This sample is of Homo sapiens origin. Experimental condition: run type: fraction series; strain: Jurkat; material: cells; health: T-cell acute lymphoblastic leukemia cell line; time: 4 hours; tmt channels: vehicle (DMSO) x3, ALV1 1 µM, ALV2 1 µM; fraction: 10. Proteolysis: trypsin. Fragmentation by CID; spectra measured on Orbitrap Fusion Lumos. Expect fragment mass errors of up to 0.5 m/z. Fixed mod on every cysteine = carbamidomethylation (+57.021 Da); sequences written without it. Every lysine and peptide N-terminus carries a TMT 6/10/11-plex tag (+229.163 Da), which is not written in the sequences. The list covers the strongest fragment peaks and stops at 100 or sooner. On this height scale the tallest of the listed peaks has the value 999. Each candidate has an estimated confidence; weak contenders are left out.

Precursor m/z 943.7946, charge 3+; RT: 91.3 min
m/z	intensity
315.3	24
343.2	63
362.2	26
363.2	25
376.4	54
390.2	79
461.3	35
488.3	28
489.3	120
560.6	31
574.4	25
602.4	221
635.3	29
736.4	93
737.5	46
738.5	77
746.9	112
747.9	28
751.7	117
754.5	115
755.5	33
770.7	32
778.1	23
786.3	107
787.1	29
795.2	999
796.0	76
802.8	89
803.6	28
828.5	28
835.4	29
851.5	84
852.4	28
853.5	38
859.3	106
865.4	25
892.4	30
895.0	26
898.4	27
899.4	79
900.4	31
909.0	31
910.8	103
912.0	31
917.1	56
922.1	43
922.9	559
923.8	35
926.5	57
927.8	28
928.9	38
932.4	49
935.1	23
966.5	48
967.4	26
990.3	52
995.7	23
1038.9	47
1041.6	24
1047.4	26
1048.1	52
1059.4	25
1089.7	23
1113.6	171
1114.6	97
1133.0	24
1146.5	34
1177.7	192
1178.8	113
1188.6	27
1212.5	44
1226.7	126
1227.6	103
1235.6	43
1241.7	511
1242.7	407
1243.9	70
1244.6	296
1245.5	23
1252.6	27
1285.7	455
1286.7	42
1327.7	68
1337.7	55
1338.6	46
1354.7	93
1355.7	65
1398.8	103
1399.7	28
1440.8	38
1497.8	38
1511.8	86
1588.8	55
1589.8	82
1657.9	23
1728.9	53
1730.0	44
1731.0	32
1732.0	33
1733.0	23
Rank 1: IPVSQPGM(+15.99)ADPHQLFDDTSSAQSR (very strong, 99%)
Modifications: oxidation on M8
Mass error: +0.6 ppm
Cleavages seen: 11 of 23
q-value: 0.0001
Stretches of unproven order: I1-Q5, P6-D10, P11-H12, Q22-R24
Fragment matches: a1 = 315.3, y3 = 390.2, y4 = 461.3, y6 = 635.3, y7 = 736.4, y7 M+1 = 737.5, b12(2+) = 738.5, b5 = 754.5, b5 M+1 = 755.5, y14-H2O(2+) or y14-NH3(2+) = 786.3, y14(2+) = 795.2, b13(2+) = 802.8, y8 = 851.5, b14(2+) = 859.3, y9 = 966.5, y9 M+1 = 967.4, y10 = 1113.6, y10 M+1 = 1114.6, y11 = 1226.7, y11 M+1 = 1227.6, b10 = 1241.7, b10 M+1 = 1242.7, y12-NH3 = 1337.7, y12-NH3 M+1 = 1338.6, y12 = 1354.7, y12 M+1 = 1355.7, y14 = 1588.8